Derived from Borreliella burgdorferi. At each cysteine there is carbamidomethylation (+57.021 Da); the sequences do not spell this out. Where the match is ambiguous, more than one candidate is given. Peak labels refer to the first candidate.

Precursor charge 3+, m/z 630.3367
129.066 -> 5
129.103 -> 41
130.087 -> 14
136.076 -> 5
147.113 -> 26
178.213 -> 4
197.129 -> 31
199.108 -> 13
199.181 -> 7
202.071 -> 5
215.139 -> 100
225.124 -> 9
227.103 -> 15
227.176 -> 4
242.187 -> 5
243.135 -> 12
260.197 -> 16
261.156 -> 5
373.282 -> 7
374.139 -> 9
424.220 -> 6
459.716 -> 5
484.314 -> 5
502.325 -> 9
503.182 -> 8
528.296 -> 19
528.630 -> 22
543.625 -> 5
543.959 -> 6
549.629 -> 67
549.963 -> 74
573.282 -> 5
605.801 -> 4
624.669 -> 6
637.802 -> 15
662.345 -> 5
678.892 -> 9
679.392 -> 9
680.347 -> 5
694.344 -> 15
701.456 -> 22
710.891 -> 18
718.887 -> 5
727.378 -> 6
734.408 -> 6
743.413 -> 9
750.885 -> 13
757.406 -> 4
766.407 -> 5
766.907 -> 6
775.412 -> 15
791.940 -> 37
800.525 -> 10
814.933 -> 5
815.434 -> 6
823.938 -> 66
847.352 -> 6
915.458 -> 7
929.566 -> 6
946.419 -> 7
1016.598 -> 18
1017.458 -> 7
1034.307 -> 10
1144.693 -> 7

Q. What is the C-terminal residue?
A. K (lysine).

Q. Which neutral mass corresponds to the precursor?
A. 1887.988 Da, found by subtracting 1.00728 from the m/z and multiplying the difference by 3.

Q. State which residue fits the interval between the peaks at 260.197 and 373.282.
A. The residue mass of leucine or isoleucine (L/I) is 113.084, which matches the gap of 113.085.

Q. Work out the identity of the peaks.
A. y1 +K (147.113), y2 +L (260.197), y3 +I (373.282), y4 +E (502.325), y6 +AK (701.456), y7 +V (800.525), y8 +E (929.566), y9 +S (1016.598), y10 +K (1144.693), y12++ +M(+15.99)E (710.891), y13++ +E (775.412), y14++ +P (823.938), y14+++ (549.629), b2 +EL (243.135), b12++ (694.344), y1-H2O (129.103), y1-NH3 (130.087), y2-H2O (242.187), y4-H2O (484.314), y12-CH4SO++ (678.892), y13-CH4SO++ (743.413), y13-H2O++ (766.407), y14-CH4SO++ (791.940), y14-H2O++ (814.933), b2-H2O (225.124), a2 (215.139), internal PE-CO (199.108), internal IL-CO (199.181), internal PE (227.103), internal IL (227.176), internal PEM(+15.99) (374.139), internal PEM(+15.99)E (503.182), y14+++ M+1 (549.963), y12-CH4SO++ M+1 (679.392), y13-H2O++ M+1 (766.907), y14-H2O++ M+1 (815.434)

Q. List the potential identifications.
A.
1) ELPEM(+15.99)EKSEVAKEILK - near certain, 99%